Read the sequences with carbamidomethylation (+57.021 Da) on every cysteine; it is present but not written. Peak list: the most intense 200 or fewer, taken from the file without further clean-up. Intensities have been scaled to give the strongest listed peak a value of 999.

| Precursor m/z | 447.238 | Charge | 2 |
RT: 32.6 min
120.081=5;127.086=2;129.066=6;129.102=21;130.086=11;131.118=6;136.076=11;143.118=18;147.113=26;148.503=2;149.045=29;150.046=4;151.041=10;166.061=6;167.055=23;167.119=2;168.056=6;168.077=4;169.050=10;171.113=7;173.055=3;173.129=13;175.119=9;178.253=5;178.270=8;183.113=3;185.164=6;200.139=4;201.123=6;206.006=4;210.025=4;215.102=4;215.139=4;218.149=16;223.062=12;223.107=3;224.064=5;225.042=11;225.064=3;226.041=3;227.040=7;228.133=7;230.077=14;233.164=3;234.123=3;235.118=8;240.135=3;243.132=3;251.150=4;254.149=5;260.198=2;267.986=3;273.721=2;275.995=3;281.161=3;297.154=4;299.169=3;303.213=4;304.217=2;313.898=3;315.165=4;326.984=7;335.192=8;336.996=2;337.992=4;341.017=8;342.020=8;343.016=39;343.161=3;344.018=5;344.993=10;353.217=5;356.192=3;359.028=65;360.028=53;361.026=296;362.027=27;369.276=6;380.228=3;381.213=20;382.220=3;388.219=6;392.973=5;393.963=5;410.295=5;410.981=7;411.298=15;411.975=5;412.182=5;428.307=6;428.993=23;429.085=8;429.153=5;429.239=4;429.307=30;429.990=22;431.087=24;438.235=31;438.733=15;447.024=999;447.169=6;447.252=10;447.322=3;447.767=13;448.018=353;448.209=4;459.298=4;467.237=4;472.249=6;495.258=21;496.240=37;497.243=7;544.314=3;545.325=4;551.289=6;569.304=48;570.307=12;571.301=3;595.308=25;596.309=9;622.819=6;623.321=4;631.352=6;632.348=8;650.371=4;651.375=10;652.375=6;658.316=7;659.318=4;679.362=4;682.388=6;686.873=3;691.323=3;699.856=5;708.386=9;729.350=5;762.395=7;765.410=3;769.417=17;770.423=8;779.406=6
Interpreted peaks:
y1-18	129.102
y1-17	130.086
Y immonium	136.076
y1	147.113
b2-18	168.077
y2-18	200.139
y2-17	201.123
y2	218.149
b3-18	281.161
b3	299.169
b4-18	380.228
y3	381.213
y3+i	382.220
p-18(2+)	438.235
p-18(2+)+i	438.733
b5-18	495.258
y4	496.240
y4+i	497.243
y5	595.308
y5+i	596.309
b6-18	658.316
b6-18+i	659.318
y6	708.386
b7-18	729.350
y7	765.410
Call: QGLVDYAK (prob. 0.99)
Formula: C40H64N10O13; Calculated mass: 892.4654 Da; Matched intensity: 10%; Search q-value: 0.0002; Protein match: Large ribosomal subunit protein uL10m (Mrpl10, Q3TBW2); Protein's organism: Mus musculus

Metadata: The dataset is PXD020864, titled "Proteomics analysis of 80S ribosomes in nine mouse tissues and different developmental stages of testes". This one is from Mus musculus. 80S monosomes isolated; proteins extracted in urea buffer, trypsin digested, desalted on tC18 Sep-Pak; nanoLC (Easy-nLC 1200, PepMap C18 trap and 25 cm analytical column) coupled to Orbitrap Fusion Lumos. Conditions of this sample: material: liver; time: adult; extract: 80S ribosome (monosome) proteins. Digestion protease: trypsin. Fragmentation was carried out by HCD, with Orbitrap Fusion Lumos as the instrument.